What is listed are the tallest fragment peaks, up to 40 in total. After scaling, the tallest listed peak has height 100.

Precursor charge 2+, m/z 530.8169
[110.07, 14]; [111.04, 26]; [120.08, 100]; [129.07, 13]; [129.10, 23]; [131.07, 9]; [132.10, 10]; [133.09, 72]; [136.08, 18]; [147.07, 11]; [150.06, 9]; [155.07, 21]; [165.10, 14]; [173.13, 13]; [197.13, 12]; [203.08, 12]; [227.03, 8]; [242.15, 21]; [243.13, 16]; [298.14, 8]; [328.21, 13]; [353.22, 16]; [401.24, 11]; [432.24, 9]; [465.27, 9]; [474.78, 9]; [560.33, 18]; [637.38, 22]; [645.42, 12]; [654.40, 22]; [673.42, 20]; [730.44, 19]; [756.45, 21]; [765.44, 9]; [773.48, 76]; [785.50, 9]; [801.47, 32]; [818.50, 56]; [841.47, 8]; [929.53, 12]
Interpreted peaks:
y1	132.10
y7	785.50
b3	432.24
b4	560.33
b5	673.42
b6	730.44
b7	801.47
b7++	401.24
b8	929.53
b8++	465.27
y2-H2O	242.15
y2-NH3	243.13
b5-H2O++	328.21
a5	645.42
a7	773.48
imm. F	120.08
Candidate peptides:
1. FQRKLGAQL [99%]
Modified residues: none | Precursor error: +0.3 ppm

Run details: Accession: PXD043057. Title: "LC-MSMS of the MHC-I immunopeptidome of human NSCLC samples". Organism of origin: Homo sapiens. Protease treatment was omitted before the peptides were measured. Mass spectrometer: orbitrap.